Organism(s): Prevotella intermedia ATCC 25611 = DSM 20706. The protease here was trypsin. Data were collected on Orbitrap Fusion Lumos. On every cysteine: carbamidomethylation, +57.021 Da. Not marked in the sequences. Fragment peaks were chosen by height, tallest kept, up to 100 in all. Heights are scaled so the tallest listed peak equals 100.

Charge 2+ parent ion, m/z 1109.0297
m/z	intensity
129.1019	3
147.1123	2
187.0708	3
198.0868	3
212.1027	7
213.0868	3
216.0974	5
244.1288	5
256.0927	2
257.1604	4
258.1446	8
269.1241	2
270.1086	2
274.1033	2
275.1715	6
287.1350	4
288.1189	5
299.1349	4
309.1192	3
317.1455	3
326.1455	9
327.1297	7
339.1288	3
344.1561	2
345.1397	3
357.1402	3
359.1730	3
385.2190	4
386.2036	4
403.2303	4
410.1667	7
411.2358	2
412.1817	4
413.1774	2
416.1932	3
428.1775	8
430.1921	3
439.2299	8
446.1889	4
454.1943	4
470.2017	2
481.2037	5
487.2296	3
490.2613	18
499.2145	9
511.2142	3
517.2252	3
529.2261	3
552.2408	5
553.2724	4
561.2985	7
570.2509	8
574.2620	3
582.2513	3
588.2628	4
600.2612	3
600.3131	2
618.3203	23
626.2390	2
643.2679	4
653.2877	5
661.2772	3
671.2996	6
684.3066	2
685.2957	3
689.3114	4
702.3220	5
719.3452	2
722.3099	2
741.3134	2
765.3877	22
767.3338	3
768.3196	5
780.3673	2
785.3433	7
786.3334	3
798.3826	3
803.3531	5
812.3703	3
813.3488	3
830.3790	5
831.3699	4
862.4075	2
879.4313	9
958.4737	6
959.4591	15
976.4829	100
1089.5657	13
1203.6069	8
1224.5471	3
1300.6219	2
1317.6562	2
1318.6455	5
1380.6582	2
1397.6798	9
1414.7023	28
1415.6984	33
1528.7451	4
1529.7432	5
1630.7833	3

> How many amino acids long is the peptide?
22 amino acid residues.

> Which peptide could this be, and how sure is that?
AATEGSATNPNNLPNFGASQQK
P(correct): 0.99

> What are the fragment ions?
y9 = 976.4829, y13 isotope = 1415.6984, y13 = 1414.7023, y6 = 618.3203, y7 = 765.3877, y4 = 490.2613, y9-NH3 = 959.4591, y10 = 1089.5657, y13-NH3 = 1397.6798, b6-H2O = 499.2145, y8 = 879.4313, int NPN = 326.1455, int PNNL = 439.2299, y11 = 1203.6069, y2-NH3 = 258.1446, b7-H2O = 570.2509, int NP = 212.1027, y5 = 561.2985, b9-H2O = 785.3433, b8-H2O = 671.2996, y2 = 275.1715, y9-H2O = 958.4737, int TN = 216.0974, y14 isotope = 1529.7432, b9 = 803.3531, b3 = 244.1288, int TEG = 288.1189, int ATN = 287.1350, b7 = 588.2628, y14 = 1528.7451, y3-NH3 = 386.2036, y2-H2O = 257.1604, y3-H2O = 385.2190, b8 = 689.3114, b5-H2O = 412.1817, y3 = 403.2303, int PNFGA = 487.2296, y1-H2O = 129.1019, b9-NH3 = 786.3334, int EG = 187.0708, b6 = 517.2252, int EGSA = 345.1397, int TN-H2O = 198.0868, b13-NH3 = 1224.5471, int GSAT = 317.1455, int PNF = 359.1730, b5 = 430.1921, int PNFGAS = 574.2620, int PNFG = 416.1932, y6-H2O = 600.3131, int SQQ = 344.1561, int EGS-H2O = 256.0927, int EGS = 274.1033, int TEG-H2O = 270.1086, y1 = 147.1123, y8-NH3 = 862.4075, y12 = 1317.6562, y12-NH3 = 1300.6219, int ATN-H2O = 269.1241

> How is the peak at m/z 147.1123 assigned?
The peak at m/z 147.1123 is y1: the last residue (K), charge 1+.

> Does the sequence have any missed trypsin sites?
No.